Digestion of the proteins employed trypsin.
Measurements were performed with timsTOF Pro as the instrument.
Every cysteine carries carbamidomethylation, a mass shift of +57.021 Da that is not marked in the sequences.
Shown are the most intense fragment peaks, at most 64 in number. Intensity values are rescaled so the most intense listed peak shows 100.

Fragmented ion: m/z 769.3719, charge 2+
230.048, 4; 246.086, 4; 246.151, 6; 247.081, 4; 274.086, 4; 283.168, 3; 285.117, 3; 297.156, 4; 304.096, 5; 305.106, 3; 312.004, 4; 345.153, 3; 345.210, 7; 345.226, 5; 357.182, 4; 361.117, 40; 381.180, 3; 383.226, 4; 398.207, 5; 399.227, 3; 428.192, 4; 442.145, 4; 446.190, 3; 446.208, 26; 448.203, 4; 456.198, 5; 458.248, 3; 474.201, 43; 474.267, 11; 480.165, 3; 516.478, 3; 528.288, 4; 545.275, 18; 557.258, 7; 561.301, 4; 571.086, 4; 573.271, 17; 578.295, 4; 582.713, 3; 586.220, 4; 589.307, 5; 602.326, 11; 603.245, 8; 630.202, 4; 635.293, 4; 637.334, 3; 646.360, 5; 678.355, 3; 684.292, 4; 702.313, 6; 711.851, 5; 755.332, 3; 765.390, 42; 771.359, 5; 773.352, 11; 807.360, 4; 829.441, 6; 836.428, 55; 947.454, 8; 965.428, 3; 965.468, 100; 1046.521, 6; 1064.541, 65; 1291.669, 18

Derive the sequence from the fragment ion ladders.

The precursor m/z of 769.3719 at charge 2+ translates to a neutral mass of 1536.729 Da.

y ladder, read from the C-terminal end, beginning with water plus a proton (19.018):
y? 345.226: +326.208 = a gap, left open
y? 474.267: +129.041 = E
y? 602.326: +128.059 = Q
y? 765.390: +163.064 = Y
y? 836.428: +71.038 = A
y? 965.468: +129.040 = E
y? 1064.541: +99.073 = V
y? 1291.669: +227.128 = a gap that may be A + R, or L/I + N, or Q + V (this step gives no order)
The whole peptide (MH+) lies 246.07 above the last y ion, matching a gap that may be D + M (this step gives no order)

Series: b; read from: N-terminus; start: a proton (1.007):
b? 304.096: +303.089 = a gap, left open
b? 361.117: +57.021 = G
b? 474.201: +113.084 = L/I
b? 573.271: +99.070 = V
b? 702.313: +129.042 = E
b? 773.352: +71.039 = A

b 304.096 plus y 1291.669 differs from the neutral mass plus two protons by 57.02 = G

These singly charged ions give only part of the sequence: {246.07}GGLVEAYQE{326.208}. L = Leu or Ile.

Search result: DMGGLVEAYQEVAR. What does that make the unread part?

246.07 Da is DM, whose residues add up to 246.067.
326.208 Da is VAR, whose residues add up to 326.207.
The peptide's calculated mass is 1536.724 Da.

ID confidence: 99%
Peaks accounted for: 965.468 [y8]; 1064.541 [y9]; 836.428 [y7]; 474.201 [b5]; 765.390 [y6]; 361.117 [b4]; 446.208 [a5]; 545.275 [a6]; 1291.669 [y12]; 573.271 [b6]; 474.267 [y4]; 602.326 [y5]; 773.352 [b8]; 947.454 [y8-H2O]; 1046.521 [y9-H2O]; 702.313 [b7]; 711.851 [y13^2]; 304.096 [b3]; 345.226 [y3]; 637.334 [y12-H2O^2]; 399.227 [int GLVE]; 755.332 [b8-H2O]